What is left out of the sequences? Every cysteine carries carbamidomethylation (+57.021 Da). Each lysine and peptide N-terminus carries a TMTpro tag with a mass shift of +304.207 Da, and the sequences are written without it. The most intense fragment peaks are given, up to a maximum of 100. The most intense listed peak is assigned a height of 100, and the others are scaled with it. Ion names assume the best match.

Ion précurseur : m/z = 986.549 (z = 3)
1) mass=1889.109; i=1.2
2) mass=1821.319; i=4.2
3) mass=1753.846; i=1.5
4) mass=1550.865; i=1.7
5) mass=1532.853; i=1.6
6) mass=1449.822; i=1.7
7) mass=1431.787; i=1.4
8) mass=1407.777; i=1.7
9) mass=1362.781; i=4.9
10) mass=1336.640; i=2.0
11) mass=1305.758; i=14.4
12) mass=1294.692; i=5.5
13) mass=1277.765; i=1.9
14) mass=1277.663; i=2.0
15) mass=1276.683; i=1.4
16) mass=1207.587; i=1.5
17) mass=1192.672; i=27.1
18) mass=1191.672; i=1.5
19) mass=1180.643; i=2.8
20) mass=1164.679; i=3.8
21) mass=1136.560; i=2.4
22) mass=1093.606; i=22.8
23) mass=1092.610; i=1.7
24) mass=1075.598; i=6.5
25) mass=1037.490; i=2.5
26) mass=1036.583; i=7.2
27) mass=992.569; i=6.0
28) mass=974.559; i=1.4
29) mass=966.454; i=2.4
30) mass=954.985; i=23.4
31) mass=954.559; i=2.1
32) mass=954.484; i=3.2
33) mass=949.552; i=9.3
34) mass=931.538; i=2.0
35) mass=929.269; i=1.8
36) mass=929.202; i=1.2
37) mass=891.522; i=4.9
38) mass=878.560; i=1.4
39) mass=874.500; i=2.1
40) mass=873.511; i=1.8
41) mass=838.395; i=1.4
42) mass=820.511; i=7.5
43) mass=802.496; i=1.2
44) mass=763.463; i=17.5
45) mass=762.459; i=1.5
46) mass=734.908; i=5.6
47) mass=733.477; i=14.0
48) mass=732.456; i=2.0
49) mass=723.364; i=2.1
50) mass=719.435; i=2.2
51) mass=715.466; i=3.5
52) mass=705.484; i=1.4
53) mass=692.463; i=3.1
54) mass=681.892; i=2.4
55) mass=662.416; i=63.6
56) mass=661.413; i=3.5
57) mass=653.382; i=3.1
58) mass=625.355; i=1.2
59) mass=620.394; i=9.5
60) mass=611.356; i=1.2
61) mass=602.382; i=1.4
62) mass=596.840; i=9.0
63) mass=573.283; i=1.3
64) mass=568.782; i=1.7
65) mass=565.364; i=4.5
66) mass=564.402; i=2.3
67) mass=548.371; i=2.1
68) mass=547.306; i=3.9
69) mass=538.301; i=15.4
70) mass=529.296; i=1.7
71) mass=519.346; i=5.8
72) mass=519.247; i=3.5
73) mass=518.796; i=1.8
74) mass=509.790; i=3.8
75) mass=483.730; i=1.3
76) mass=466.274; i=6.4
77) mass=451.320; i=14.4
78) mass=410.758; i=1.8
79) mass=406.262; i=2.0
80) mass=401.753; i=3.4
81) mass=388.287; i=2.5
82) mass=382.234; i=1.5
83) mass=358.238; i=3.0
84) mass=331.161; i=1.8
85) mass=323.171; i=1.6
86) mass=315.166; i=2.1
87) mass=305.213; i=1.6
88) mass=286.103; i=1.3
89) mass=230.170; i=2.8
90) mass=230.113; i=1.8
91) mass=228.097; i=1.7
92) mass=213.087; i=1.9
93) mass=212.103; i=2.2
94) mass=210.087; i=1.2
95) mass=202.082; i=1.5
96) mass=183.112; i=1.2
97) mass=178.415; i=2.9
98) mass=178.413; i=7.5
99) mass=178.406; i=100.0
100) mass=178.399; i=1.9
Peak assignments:
| m/z | ion |
|---|---|
| 662.416 | y3 |
| 1192.672 | b9 |
| 1093.606 | b8 |
| 763.463 | y4 |
| 538.301 | y7-H2O 2+ |
| 451.320 | y1 |
| 1305.758 | b10 |
| 733.477 | b4 |
| 620.394 | b3 |
| 949.552 | b6 |
| 820.511 | b5 |
| 1036.583 | b7 |
| 1075.598 | b8-H2O |
| 992.569 | y6 |
| 519.346 | b2 |
| 1294.692 | y9 |
| 891.522 | y5 |
| 1362.781 | b11 |
| 565.364 | y2 |
| 547.306 | y7 2+ |
| 1164.679 | a9 |
| 715.466 | b4-H2O |
| 1180.643 | y8 |
| 212.103 | PN internal |
| 874.500 | y5-NH3 |
| 315.166 | LNS internal |
| 406.262 | b1 |
| 1277.663 | y9-NH3 |
| 931.538 | b6-H2O |
| 1277.765 | a10 |
| 873.511 | y5-H2O |
| 230.113 | TQ internal |
| 331.161 | TTQ internal |
| 1550.865 | b13 |
| 1449.822 | b12 |
| 1407.777 | y10 |
| 1532.853 | b13-H2O |
| 305.213 | whole tag |
| 202.082 | NS internal |
| 382.234 | y4 2+ |
| 602.382 | b3-H2O |
| 974.559 | y6-H2O |
| 1276.683 | y22 2+ |
| 705.484 | a4 |
| 802.496 | b5-H2O |
Shortlist: {"TITISESGVIGSTLNSTTQTPNK": 0.99}
Theoretical neutral mass: 2956.6214 Da; Backbone bonds with an ion: 22 of 22; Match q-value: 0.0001; From protein: Protein lin-54 homolog (LIN54, Q6MZP7); Protein positions: 284-306; Species: Homo sapiens; Neutral mass: 2956.625 Da; Residues whose order the peaks leave open: none

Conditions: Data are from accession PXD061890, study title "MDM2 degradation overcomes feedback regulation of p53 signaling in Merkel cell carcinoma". The sample was obtained from Homo sapiens. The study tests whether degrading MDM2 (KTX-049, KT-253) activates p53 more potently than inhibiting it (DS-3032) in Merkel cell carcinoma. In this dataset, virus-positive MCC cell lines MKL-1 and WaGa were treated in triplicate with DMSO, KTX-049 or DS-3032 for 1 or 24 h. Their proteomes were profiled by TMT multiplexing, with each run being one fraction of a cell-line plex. Peptides were generated by digestion with trypsin. Peptides were fragmented with HCD and the spectra were recorded on Orbitrap Fusion Lumos.